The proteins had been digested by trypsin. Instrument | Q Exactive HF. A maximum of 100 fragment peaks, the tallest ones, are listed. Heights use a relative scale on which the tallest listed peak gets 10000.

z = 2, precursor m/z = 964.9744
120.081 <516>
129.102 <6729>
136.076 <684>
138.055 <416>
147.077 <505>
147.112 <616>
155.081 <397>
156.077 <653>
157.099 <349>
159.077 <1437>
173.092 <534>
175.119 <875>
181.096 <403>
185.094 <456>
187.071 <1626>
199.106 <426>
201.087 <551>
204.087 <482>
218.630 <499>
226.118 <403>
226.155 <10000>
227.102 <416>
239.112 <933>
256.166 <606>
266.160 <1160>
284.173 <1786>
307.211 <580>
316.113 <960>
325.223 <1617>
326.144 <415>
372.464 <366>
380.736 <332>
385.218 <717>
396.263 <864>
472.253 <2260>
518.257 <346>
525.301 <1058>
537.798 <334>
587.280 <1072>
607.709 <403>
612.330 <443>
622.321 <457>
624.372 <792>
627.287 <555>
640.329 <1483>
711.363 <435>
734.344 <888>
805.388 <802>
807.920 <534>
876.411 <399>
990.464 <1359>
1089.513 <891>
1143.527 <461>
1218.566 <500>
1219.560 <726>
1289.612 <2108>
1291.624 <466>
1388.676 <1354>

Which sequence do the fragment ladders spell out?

The precursor sits at m/z 964.9744 with charge 2+, so the neutral mass is 1927.934 Da.

y series, read from the C-terminus, beginning at water plus a proton (19.018):
y1 147.112: +128.094 = K
y2 284.173: +137.061 = H
y3 385.218: +101.045 = T
y4 472.253: +87.035 = S
y5 587.280: +115.027 = D
y6 734.344: +147.064 = F
y7 805.388: +71.044 = A
y8 876.411: +71.023 = A
y9 990.464: +114.053 = N
y11 1218.566: +228.102 = possibly D + L/I, or E + V, or M + P, or N + N
y12 1289.612: +71.046 = A
y13 1388.676: +99.064 = V
MH+ exceeds the last y ion by 540.27, corresponding to a stretch that the mass alone does not identify

b series, reading in from the N-terminus, initial value a proton (1.007):
b? 187.071: +186.064 = possibly W, or A + D, or E + G
b? 316.113: +129.042 = E
b? 640.329: +324.216 = a stretch that the mass alone does not identify
b? 711.363: +71.034 = A

Joining the ladders at b 316.113 and y 1388.676: 225.16 = possibly K + P

So far the sequence reads <186.064>E<225.16>VA<228.102>NAAFDSTHK, with masses in place of the unread parts.

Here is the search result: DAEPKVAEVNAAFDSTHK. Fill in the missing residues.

DA weighs 186.064, for the gap of 186.064.
PK weighs 225.148, for the gap of 225.16.
EV weighs 228.111, for the gap of 228.102.
Total: 1927.928 Da calculated, 1927.934 Da from the precursor.

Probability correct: 99%
Marked peaks:
* 120.081 = immonium F
* 129.102 = y1-H2O
* 147.112 = y1
* 159.077 = a2
* 187.071 = b2
* 266.160 = y2-H2O
* 284.173 = y2
* 316.113 = b3
* 325.223 = internal PKV
* 326.144 = internal STH
* 385.218 = y3
* 472.253 = y4
* 518.257 = b10-H2O^2
* 525.301 = internal PKVAE
* 587.280 = y5
* 612.330 = a6
* 622.321 = b6-H2O
* 624.372 = internal PKVAEV
* 640.329 = b6
* 711.363 = b7
* 734.344 = y6
* 805.388 = y7
* 876.411 = y8
* 990.464 = y9
* 1218.566 = y11
* 1219.560 = y11 isotope
* 1289.612 = y12
* 1388.676 = y13